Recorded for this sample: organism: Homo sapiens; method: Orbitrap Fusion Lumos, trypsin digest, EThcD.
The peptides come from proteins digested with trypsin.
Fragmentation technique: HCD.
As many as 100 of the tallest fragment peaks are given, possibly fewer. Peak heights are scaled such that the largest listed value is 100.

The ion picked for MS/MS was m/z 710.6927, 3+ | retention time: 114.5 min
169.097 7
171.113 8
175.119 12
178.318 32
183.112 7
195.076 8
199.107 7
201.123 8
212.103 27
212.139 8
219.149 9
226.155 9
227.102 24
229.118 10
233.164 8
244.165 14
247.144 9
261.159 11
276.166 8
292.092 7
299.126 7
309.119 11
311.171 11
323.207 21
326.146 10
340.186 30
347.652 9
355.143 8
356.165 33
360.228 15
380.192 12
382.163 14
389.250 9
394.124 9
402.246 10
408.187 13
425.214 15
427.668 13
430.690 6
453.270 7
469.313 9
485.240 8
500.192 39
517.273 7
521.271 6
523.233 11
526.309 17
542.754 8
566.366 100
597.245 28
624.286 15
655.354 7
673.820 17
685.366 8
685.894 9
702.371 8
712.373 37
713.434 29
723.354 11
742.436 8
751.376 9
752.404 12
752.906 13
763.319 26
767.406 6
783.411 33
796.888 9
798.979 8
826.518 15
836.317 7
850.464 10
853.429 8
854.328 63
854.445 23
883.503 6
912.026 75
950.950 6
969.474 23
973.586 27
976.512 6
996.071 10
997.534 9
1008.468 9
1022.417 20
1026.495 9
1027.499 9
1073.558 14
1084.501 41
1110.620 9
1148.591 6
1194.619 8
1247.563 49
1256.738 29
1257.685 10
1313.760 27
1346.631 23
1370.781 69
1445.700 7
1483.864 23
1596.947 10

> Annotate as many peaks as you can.
175.119 y1 +R
276.166 y2 +T
389.250 y3 +L
526.309 y4 +H
655.354 y5 +E
712.373 y6 +G
783.411 y7 +A
854.445 y8 +A
969.474 y9 +D
485.240 y9++
1084.501 y10 +D
542.754 y10++
1247.563 y11 +Y
624.286 y11++
1346.631 y12 +V
673.820 y12++
1445.700 y13 +V
723.354 y13++
796.888 y14++ +F
853.429 y15++ +L
212.103 b2 +NP
326.146 b3 +N
425.214 b4 +V
685.366 b6 +LF
883.503 b8 +VV
195.076 b2-NH3
309.119 b3-NH3
408.187 b4-NH3
521.271 b5-NH3
767.406 b7-NH3
311.171 internal PNV
360.228 internal VLF
380.192 internal EHL
394.124 internal YDD

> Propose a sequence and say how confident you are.
NPNVLFVVYDDAAGEHLTR
Posterior probability: 99%

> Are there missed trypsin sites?
Missed sites: 0.

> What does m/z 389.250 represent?
At m/z 389.250: y3, corresponding to the last 3 residues (LTR), charge 1+.

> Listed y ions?
y1, y2, y3, y4, y5, y6, y7, y8, y9, y10, y11, y12, y13, y14 and y15.